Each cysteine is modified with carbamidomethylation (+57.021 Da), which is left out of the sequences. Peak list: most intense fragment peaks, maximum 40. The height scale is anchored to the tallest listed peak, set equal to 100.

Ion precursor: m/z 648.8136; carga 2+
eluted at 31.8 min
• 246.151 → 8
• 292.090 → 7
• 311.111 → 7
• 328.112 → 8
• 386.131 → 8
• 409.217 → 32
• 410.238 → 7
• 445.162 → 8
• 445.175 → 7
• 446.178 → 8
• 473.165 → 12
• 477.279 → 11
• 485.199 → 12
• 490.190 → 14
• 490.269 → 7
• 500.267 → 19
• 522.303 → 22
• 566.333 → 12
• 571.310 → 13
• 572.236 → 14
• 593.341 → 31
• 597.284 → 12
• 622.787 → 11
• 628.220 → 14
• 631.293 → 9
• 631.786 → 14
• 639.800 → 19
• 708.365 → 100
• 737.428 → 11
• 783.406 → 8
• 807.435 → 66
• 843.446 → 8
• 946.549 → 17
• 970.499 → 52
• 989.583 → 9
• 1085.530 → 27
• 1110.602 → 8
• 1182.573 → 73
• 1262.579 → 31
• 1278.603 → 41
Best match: NPDYVDALYAR (99%)
Modifications: none | Elemental formula: C58H85N15O19 | Theoretical neutral mass: 1295.6146 Da | Share of listed intensity explained: 58% | Bonds covered: 8 of 10 | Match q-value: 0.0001 | Taxon: Caulobacter vibrioides | Order not fixed by the main ion series: Y9-R11
What each peak is: 409.22 -> y3 +YAR, 522.30 -> y4 +L, 593.34 -> y5 +A, 708.37 -> y6 +D, 807.44 -> y7 +V, 970.50 -> y8 +Y, 1085.53 -> y9 +D, 1182.57 -> y10 +P, 490.19 -> b4, 473.17 -> b4-17, 572.24 -> b5-17, 639.80 -> prec-18(2+)

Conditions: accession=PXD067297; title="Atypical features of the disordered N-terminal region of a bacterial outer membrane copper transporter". The sample under study is from Caulobacter vibrioides NA1000. Recorded for this sample: strain: NA1000; medium: PYE. The digestion used trypsin. MS instrument: timsTOF Pro.